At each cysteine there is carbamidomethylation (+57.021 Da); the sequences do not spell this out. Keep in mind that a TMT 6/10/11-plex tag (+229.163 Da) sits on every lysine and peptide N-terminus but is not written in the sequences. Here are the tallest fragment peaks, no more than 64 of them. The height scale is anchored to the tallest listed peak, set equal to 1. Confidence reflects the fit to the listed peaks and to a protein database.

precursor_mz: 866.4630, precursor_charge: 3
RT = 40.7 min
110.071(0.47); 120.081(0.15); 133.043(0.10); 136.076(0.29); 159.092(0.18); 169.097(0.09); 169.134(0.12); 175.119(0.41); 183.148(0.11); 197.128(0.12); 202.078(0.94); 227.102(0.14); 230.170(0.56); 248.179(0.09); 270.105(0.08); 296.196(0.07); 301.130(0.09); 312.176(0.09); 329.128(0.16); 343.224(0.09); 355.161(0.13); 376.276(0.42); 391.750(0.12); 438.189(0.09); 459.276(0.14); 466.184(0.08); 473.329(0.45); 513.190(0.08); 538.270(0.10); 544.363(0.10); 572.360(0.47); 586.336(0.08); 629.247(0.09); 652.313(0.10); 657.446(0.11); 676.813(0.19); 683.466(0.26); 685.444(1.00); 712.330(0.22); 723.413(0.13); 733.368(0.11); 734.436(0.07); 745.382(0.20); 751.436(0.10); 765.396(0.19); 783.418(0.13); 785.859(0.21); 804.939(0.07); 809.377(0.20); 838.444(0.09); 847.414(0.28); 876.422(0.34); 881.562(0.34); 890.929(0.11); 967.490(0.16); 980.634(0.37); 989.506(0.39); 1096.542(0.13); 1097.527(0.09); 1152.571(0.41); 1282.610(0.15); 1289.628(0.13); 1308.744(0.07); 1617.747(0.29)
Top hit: TQLIPVVPACHYLMGGIEVDR [99%]
Chemical formula: C113[13C]4H190N29[15N]O32S2; Matched intensity: 56%; Cleavages seen: 11 of 20; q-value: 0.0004; Observed mass: 2596.367 Da; Cleavage: one end was not made by the enzyme; Stretches of unproven order: T1-Q2, P5-V6, P8-C10, G15-D20
Peak annotations: 175.119 [y1 +R], 745.382 [y7], 876.422 [y8 +M], 989.506 [y9 +L], 1152.571 [y10 +Y], 1289.628 [y11 +H], 1617.747 [y14 +PAC], 809.377 [y14++], 459.276 [b2 +TQ], 572.360 [b3 +L], 685.444 [b4 +I], 881.562 [b6 +PV], 980.634 [b7 +V], 1308.744 [b10 +PAC], 723.413 [b11++ +H], 804.939 [b12++ +Y], 544.363 [a3], 657.446 [a4], 169.097 [internal PA], 169.134 [internal PV-CO], 197.128 [internal PV], 296.196 [internal PVV], 301.130 [internal HY], 329.128 [internal PAC], 466.184 [internal PACH], 629.247 [internal PACHY], 110.071 [H immonium], 133.043 [C(cam) immonium], 136.076 [Y immonium], 230.170 [intact tag]

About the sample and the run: organism=Chryseobacterium sp. P567. Recorded for this sample: strain: WX1; material: cells; time: 24 h; medium: doxycycline degradation medium. The proteins underwent trypsin digestion. Mass spectrometer Orbitrap Exploris 480, fragmentation HCD.